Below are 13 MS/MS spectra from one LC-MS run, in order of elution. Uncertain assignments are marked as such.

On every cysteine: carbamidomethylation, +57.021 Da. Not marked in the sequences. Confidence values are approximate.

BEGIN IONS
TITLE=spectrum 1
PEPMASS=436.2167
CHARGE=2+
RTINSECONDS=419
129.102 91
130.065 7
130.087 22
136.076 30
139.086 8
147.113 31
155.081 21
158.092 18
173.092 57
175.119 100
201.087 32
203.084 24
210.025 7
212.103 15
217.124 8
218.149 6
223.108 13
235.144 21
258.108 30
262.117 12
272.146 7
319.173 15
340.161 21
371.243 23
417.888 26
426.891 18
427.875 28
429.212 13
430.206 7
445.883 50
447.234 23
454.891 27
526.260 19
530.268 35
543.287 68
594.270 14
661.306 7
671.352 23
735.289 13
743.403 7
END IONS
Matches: {"AEGAPNQGK": "98%"}
PTMs: none | Bond coverage: 4 of 8 | Protein match: Ribosome-binding protein 1 (Rrbp1, Q99PL5) | Location: 773-781 | Order not fixed by the main ion series: A1-E2, P5-G8
Fragment assignments: 147.11 y1 | 543.29 y5 | 272.15 y5++ | 671.35 y7 | 201.09 b2 | 258.11 b3 | 129.10 y1-H2O | 130.09 y1-NH3 | 429.21 y4-NH3 | 526.26 y5-NH3 | 173.09 a2 | 340.16 int(PNQ)

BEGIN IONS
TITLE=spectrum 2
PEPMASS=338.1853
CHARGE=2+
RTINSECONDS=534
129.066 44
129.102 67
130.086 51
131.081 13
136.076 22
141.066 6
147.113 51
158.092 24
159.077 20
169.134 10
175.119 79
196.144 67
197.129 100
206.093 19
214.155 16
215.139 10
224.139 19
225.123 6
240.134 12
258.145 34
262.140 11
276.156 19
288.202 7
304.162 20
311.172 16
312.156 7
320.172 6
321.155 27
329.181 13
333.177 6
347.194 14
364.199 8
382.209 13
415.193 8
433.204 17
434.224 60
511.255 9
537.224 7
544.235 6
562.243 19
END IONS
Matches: no confident match

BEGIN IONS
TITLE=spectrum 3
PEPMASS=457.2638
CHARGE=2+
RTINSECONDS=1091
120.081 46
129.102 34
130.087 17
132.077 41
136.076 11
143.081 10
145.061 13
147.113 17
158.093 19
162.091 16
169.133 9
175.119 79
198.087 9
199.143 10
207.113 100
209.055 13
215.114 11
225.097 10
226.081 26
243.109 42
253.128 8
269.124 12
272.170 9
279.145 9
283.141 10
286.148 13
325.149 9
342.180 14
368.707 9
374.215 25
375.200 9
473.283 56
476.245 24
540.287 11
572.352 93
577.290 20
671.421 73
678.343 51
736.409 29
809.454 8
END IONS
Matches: {"NQVVVAAGR": "99%"}
PTMs: none | Bond coverage: 5 of 8 | Protein match: Phosphatidylinositol-glycan-specific phospholipase D (Gpld1, O70362) | Location: 810-818 | Order not fixed by the main ion series: N1-Q2, A6-G8
Fragment assignments: 175.12 y1 | 374.22 y4 | 473.28 y5 | 572.35 y6 | 671.42 y7 | 243.11 b2 | 342.18 b3 | 158.09 y1-NH3 | 286.15 y3-NH3 | 225.10 b2-H2O | 226.08 b2-NH3 | 325.15 b3-NH3 | 215.11 a2 | 143.08 int(AA) | 199.14 int(VV)

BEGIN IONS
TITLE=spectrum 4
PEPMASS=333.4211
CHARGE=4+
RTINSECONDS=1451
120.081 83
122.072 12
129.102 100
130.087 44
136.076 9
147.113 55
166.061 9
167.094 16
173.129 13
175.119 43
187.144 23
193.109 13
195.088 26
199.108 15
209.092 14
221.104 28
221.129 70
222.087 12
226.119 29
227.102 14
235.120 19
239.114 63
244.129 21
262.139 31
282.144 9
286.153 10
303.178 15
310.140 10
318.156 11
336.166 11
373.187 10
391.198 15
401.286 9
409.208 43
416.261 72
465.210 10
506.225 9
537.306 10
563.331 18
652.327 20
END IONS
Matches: {"THPETLDKFDK": "99%"}
PTMs: none | Bond coverage: 8 of 10 | Protein match: Myoglobin (Mb, P04247) | Location: 36-46 | Order not fixed by the main ion series: T1-H2, T5-L6
Fragment assignments: 147.11 y1 | 262.14 y2 | 409.21 y3 | 537.31 y4 | 652.33 y5 | 239.11 b2 | 336.17 b3 | 465.21 b4 | 129.10 y1-H2O | 130.09 y1-NH3 | 244.13 y2-H2O | 391.20 y3-H2O | 221.10 b2-H2O | 318.16 b3-H2O | 199.11 int(PE-CO) | 209.09 int(PE-H2O) | 227.10 int(PE) | 235.12 int(HP) | 506.23 int(DKFD) | 120.08 immonium F

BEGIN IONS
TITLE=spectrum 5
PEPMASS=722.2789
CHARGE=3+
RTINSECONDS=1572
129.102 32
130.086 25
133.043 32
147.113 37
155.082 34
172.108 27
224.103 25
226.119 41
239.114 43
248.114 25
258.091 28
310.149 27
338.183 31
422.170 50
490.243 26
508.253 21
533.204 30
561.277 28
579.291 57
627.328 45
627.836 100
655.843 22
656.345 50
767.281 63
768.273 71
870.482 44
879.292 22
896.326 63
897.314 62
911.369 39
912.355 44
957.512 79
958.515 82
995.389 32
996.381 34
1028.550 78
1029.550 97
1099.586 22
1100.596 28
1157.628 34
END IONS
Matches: unassigned

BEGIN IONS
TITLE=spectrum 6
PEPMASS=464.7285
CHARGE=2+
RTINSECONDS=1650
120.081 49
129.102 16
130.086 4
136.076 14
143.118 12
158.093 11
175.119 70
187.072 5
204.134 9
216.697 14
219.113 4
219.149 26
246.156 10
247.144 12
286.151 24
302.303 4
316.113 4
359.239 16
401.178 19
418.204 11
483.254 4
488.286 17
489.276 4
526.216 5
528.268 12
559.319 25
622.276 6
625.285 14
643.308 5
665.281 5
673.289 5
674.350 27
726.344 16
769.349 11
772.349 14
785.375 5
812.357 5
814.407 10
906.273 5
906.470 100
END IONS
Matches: unidentified

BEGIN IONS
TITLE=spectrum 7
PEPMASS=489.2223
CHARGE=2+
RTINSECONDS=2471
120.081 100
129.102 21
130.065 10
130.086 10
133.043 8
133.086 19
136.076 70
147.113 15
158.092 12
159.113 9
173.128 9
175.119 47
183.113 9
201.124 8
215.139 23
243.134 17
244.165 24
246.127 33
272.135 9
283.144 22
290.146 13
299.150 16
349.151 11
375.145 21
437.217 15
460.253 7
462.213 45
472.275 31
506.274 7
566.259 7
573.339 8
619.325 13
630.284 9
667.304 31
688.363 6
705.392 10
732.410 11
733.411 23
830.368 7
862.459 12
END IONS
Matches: {"FYTEFDR": "99%"}
PTMs: none | Bond coverage: 6 of 6 | Order not fixed by the main ion series: none
Fragment assignments: 175.12 y1 | 290.15 y2 | 437.22 y3 | 566.26 y4 | 667.30 y5 | 830.37 y6 | 158.09 y1-NH3 | 272.14 y2-H2O | 283.14 a2 | 120.08 immonium F | 136.08 immonium Y

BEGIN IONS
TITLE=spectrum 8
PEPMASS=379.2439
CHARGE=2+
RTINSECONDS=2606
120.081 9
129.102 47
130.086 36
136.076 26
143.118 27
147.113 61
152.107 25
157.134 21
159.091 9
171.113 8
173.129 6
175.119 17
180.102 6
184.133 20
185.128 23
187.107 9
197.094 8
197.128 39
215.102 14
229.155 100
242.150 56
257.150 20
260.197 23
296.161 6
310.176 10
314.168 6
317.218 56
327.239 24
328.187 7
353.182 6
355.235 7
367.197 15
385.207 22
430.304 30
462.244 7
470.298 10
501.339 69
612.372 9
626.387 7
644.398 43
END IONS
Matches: {"IAAELLK": "45%", "IVDAVIK": "45%", "none of these": "10%"}
The evidence is split between these peptides.
Fragment assignments, taking the likeliest candidate: 147.11 y1 | 260.20 y2 | 644.40 y6 | 185.13 b2 | 385.21 b4 | 129.10 y1-H2O | 130.09 y1-NH3 | 626.39 y6-H2O | 367.20 b4-H2O | 157.13 a2 | 296.16 int(AEL-H2O) | 314.17 int(AEL)

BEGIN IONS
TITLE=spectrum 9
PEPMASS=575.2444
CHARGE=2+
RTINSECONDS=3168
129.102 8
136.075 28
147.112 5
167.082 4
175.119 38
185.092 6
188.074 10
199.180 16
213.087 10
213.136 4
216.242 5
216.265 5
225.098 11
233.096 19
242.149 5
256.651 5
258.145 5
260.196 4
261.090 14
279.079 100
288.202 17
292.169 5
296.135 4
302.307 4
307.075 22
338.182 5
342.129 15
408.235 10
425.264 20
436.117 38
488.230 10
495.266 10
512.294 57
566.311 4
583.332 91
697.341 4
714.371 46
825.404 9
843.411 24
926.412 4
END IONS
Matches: unassigned

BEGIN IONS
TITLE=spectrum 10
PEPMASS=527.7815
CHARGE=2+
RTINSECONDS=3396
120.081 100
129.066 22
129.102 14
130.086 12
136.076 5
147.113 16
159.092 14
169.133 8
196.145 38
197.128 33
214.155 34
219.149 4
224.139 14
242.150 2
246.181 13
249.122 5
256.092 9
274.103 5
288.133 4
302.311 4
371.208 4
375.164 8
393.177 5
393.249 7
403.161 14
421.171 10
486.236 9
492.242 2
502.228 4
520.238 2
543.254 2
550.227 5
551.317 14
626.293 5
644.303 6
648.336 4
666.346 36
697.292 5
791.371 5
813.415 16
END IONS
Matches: none found

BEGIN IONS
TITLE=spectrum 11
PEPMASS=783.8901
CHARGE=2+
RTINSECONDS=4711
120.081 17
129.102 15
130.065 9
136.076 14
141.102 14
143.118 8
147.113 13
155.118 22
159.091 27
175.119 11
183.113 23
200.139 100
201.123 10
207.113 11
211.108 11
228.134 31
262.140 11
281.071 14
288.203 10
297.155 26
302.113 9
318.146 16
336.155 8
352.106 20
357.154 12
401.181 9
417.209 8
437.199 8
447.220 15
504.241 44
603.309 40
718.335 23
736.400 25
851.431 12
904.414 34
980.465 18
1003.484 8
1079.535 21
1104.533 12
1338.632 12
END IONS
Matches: {"WSTLVEDYGVELR": "95%"}
PTMs: none | Bond coverage: 6 of 12 | Protein match: 26S proteasome non-ATPase regulatory subunit 12 (Psmd12, Q9D8W5) | Location: 317-329 | Order not fixed by the main ion series: W1-L4, Y8-E11
Fragment assignments: 175.12 y1 | 288.20 y2 | 736.40 y6 | 851.43 y7 | 980.47 y8 | 1079.54 y9 | 417.21 y7-H2O++ | 357.15 b3-H2O | 136.08 immonium Y | 159.09 immonium W
Apparently also in the isolation window: NISFTVWDVGGQDK, charge 2, m/z 783.38; its peaks: 147.11 y1 | 228.13 b2 | 262.14 y2 | 447.22 y4 | 504.24 y5 | 603.31 y6 | 718.34 y7 | 904.41 y8 | 1003.48 y9 | 1104.53 y10 | 1338.63 y12

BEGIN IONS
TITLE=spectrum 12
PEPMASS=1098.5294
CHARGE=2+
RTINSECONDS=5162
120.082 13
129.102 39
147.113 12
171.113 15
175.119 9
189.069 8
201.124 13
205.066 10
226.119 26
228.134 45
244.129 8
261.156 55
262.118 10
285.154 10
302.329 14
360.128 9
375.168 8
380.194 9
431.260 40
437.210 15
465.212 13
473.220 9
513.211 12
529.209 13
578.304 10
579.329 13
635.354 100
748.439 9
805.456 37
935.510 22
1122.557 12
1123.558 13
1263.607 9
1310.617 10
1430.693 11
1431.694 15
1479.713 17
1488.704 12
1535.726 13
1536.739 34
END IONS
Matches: no peptide assigned

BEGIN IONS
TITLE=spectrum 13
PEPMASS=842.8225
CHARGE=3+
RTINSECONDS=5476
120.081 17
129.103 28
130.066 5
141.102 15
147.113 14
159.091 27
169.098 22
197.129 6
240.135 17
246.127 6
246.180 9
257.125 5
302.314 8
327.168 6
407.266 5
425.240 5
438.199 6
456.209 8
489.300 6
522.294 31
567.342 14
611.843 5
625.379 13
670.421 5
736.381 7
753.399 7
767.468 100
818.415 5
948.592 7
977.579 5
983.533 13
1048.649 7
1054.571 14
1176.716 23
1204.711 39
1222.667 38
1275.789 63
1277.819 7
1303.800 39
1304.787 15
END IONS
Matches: no reliable match

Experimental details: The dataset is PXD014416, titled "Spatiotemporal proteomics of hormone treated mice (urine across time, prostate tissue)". The biological source of the sample is Mus musculus. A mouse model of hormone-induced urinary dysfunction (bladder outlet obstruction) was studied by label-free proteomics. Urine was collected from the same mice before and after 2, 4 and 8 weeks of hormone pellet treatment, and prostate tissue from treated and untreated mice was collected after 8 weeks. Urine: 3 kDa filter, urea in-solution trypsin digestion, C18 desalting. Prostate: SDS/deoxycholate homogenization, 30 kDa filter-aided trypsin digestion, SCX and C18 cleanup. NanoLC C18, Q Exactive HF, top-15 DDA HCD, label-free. Sample details: material: prostate; treatment: untreated; time: 8 weeks. Protease for the digest: trypsin. For these spectra the fragmentation method was HCD.